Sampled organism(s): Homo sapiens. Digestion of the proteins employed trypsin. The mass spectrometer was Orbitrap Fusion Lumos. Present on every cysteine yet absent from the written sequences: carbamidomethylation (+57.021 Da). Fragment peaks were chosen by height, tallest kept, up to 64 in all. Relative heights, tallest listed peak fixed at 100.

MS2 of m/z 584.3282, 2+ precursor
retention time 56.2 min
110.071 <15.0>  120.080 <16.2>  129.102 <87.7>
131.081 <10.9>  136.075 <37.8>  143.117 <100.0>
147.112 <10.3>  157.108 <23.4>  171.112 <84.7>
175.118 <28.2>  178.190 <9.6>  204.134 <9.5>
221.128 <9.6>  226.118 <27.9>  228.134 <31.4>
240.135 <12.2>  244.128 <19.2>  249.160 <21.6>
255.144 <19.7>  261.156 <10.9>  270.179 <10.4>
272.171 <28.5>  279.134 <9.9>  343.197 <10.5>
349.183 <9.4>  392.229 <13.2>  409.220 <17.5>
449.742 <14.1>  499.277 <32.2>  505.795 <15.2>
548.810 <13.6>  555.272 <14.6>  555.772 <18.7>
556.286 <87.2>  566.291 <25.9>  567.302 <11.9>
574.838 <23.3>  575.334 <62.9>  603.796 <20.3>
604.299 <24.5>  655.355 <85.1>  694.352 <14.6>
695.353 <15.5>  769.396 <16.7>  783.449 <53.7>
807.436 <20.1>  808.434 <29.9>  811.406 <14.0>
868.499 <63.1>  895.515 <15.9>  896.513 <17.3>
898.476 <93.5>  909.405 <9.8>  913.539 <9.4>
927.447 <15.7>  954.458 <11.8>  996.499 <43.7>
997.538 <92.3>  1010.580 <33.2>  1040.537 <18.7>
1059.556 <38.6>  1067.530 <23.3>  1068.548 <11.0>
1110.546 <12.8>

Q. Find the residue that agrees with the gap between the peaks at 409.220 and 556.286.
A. Difference 147.066, in line with phenylalanine (F) (residue mass 147.068).

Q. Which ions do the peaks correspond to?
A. immonium F 120.080; a2 143.117; y1-18 157.108; b2 171.112; y1 175.118; DK internal 244.128; b3 270.179; VDK internal 343.197; y6^2 392.229; y3 409.220; y7^2 449.742; y8^2 499.277; y9^2 548.810; y4 556.286; y5 655.355; y6 783.449; y7 898.476; y8 997.538

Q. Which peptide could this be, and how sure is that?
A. {"AVVDKVFFSR": "very high"}
Probable co-eluting peptide: VAGMLQSFQGK (2+), giving y1 147.112; y2 204.134; b3 228.134; y5 566.291; y6 694.352; y7 807.436